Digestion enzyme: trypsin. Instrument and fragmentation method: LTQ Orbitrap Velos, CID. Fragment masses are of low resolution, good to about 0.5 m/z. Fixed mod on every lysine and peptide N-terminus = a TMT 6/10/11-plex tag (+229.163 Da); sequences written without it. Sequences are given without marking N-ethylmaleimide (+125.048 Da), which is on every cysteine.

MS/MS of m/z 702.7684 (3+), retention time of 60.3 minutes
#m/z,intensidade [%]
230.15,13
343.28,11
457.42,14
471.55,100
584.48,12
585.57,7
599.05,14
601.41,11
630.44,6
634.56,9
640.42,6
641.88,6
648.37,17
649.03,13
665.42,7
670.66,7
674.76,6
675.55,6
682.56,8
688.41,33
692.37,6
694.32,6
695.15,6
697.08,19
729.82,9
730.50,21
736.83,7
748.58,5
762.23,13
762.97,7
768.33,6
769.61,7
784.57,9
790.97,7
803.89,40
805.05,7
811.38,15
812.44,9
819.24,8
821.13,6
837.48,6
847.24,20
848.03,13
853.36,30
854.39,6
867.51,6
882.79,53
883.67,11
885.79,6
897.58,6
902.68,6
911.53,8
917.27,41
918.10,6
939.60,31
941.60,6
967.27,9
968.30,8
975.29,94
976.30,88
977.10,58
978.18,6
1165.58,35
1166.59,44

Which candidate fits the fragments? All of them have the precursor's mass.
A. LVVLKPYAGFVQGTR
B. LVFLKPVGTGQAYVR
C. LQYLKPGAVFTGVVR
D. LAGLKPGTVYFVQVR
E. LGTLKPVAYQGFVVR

Answer: D
Count of matched b and y ions: 2 for A, 3 for B, 10 for C, 15 for D and 8 for E.

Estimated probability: 0.99
Annotation:
b1	343.28
b5++ or b3	471.55
b4	584.48
b8++	599.05
y5-H2O	630.44
y5	648.37
prec-H2O+++	697.08
b10++	729.82
y11++	762.23
b11++	803.89
y6	811.38
y6 M+1	812.44
y13++	847.24
b12++	853.36
y14++	882.79
b13++	917.27
b5	941.60
y10	1165.58